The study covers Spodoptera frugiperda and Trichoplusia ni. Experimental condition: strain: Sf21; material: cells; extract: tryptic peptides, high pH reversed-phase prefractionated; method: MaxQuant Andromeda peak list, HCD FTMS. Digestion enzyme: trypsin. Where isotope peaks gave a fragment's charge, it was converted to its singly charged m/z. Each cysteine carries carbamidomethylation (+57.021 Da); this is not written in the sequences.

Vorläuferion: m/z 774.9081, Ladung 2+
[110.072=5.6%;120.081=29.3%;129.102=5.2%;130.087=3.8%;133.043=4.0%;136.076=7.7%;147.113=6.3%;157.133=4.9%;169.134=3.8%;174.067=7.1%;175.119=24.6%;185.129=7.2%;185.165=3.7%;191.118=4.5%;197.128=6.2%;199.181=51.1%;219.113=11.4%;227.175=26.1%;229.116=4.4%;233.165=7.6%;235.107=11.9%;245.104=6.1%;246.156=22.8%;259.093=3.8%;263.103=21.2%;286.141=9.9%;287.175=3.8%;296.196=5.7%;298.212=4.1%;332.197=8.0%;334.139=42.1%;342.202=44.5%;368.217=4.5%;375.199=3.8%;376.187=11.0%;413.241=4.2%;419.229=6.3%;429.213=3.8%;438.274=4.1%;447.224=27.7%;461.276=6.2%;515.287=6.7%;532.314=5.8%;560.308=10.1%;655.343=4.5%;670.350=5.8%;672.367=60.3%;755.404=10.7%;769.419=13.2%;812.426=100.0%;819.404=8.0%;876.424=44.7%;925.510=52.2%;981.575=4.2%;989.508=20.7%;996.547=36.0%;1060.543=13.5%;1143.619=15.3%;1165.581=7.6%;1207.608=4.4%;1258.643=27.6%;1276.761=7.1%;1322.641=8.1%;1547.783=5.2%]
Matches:
#1 LLDFAIGM(+15.99)PSLEAR - 99%
Mods: oxidation on M8 | Formula: C69H113N17O21S | Theoretical neutral mass: 1547.8018 Da | Precursor mass error: -0.1 ppm | Explained intensity: 75% | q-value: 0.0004 | Source protein: Uncharacterized protein LOC118264379 (LOC118264379, A0A9R0E9D5) | Position in protein: 188-201 | Organism: Spodoptera frugiperda | Neutral mass: 1547.802 Da
Peak identities: {"175.119": "y1", "246.156": "y2", "375.199": "y3", "672.367": "y6", "819.404": "y7", "876.424": "y8", "989.508": "y9", "1060.543": "y10", "1207.608": "y11", "1322.641": "y12", "227.175": "b2", "342.202": "b3", "560.308": "b5", "655.343": "y6-17", "755.404": "y7-64", "812.426": "y8-64", "925.510": "y9-64", "996.547": "y10-64", "1143.619": "y11-64", "1258.643": "y12-64", "199.181": "a2", "532.314": "a5", "332.197": "FAI internal", "334.139": "DFA internal", "376.187": "LDF internal", "447.224": "LDFA internal", "120.081": "imm. F"}